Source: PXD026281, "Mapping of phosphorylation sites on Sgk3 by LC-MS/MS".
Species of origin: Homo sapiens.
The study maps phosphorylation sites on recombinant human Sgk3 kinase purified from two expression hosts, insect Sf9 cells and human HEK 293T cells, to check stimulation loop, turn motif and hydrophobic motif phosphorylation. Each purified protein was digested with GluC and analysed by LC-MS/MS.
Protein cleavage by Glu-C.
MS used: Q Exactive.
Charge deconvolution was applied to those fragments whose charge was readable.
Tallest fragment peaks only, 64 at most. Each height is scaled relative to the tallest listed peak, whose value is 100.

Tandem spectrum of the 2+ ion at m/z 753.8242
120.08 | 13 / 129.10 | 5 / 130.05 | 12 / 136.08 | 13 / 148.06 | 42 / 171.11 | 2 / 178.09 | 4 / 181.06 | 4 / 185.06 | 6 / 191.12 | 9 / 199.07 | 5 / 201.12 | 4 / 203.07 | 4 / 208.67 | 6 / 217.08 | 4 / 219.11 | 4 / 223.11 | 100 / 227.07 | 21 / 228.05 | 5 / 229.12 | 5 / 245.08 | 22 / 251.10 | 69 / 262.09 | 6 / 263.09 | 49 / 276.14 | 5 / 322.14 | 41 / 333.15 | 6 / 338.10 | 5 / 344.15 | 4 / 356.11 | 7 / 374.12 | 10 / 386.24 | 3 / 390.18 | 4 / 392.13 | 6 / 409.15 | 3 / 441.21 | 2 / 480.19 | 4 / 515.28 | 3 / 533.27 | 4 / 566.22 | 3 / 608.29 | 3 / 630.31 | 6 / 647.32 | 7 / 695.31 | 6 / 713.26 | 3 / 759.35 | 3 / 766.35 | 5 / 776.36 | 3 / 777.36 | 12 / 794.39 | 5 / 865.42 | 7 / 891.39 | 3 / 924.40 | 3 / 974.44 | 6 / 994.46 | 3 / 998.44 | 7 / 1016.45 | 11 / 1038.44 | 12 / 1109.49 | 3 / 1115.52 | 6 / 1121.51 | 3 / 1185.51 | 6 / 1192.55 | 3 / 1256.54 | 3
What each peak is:
m/z 148.06: y1
m/z 263.09: y2
m/z 392.13: y3
m/z 777.36: y7
m/z 924.40: y8
m/z 1038.44: y9
m/z 1185.51: y10
m/z 1256.54: y11
m/z 251.10: b2
m/z 322.14: b3
m/z 1016.45: b9
m/z 1115.52: b10
m/z 130.05: y1-H2O
m/z 245.08: y2-H2O
m/z 374.12: y3-H2O
m/z 759.35: y7-H2O
m/z 974.44: y9-CH4SO
m/z 1121.51: y10-CH4SO
m/z 1192.55: y11-CH4SO
m/z 566.22: b5-NH3
m/z 713.26: b6-NH3
m/z 794.39: b7-CH4SO
m/z 998.44: b9-H2O
m/z 223.11: a2
m/z 171.11: int. AV
m/z 191.12: int. AF-CO
m/z 201.12: int. VE-CO
m/z 219.11: int. AF
m/z 229.12: int. VE
m/z 262.09: int. NM[Oxidation]
m/z 276.14: int. M[Oxidation]K
m/z 333.15: int. AFN
m/z 344.15: int. VED
m/z 386.24: int. KSAV
m/z 390.18: int. NM[Oxidation]K
m/z 409.15: int. FNM[Oxidation]
m/z 480.19: int. AFNM[Oxidation]
m/z 120.08: imm F
m/z 136.08: imm Y
Best candidate: SYAFNM[Oxidation]KSAVEDE (99%)
Mass error: -0.4 ppm
Intensity explained: 80%
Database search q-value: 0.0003
Protein's organism: Homo sapiens
Observed mass: 1505.634 Da
Order not shown by the fragments: S1-Y2, K7-A9